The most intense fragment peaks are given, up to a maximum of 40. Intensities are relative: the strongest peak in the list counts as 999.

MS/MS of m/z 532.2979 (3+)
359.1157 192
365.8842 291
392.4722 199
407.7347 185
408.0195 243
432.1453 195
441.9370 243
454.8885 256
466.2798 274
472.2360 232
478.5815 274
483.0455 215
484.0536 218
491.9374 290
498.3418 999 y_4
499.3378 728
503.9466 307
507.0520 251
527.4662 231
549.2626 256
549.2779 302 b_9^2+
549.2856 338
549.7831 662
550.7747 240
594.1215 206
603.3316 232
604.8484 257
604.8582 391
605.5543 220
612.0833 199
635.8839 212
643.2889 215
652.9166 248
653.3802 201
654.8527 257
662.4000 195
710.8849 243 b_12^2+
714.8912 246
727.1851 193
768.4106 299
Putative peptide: SWPRLRDADPILR [60%]

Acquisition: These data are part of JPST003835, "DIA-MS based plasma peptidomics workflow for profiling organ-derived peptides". The origin of the sample is Mus musculus. Conditions of this sample: material: liver; extract: endogenous peptide extract. Protease: none. Instrument = timsTOF HT.